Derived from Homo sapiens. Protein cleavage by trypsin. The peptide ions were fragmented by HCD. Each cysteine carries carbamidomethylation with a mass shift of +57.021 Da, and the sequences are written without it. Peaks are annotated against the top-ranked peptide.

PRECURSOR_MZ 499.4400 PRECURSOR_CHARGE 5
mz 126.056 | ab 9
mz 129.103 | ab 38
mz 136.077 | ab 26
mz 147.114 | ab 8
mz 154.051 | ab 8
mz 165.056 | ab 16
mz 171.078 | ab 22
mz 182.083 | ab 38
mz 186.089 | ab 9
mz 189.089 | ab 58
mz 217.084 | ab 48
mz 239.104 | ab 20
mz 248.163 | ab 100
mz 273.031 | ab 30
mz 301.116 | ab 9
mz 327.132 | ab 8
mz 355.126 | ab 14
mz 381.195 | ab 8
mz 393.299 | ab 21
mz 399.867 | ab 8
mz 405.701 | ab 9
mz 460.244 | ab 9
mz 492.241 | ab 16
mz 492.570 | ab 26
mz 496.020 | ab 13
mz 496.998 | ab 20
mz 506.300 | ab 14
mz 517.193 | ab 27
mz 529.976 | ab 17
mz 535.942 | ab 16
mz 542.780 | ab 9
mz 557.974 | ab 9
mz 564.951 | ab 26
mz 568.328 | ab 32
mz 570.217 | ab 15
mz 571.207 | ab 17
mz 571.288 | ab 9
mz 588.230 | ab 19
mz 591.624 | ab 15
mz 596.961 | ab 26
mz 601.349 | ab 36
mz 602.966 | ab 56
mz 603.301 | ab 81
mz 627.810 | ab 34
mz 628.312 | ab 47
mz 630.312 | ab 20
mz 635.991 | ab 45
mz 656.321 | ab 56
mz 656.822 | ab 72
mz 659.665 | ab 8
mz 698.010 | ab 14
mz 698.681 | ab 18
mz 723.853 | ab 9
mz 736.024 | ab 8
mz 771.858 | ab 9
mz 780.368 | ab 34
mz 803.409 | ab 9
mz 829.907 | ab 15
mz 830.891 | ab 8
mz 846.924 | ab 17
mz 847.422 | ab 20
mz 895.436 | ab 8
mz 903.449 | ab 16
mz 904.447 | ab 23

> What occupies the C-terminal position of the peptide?
Lysine, K.

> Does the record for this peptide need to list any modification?
The answer is no.

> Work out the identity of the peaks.
- y1, 147.11
- y2, 248.16
- y4, 460.24
- y8, 903.45
- y14^2, 803.41
- y14^3, 535.94
- y15^2, 846.92
- y15^3, 564.95
- y16^3, 602.97
- y17^3, 635.99
- y18^3, 659.67
- y19^3, 698.01
- y20^3, 736.02
- b2, 217.08
- b5, 517.19
- b6, 588.23
- y1-H2O, 129.10
- y16-NH3^2, 895.44
- b6-H2O, 570.22
- b6-NH3, 571.21
- a2, 189.09
- int(AND), 301.12
- y16^3 13C, 603.30
- y15^2 13C, 847.42

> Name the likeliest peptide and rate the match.
SEANDAVNSSTKEEKGEEKPDTK
Match confidence: 99%

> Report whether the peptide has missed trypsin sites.
Cleavage was missed after K12 and K15, for a total of 2.

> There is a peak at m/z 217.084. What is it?
The peak at m/z 217.084 is assigned to b2, which represents the first 2 residues (SE), charge 1+.

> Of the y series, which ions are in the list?
y1, y2, y4, y8, y14, y15, y16, y17, y18, y19 and y20.

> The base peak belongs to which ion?
m/z 248.163 corresponds to y2, i.e. the last 2 residues (TK), charge 1+.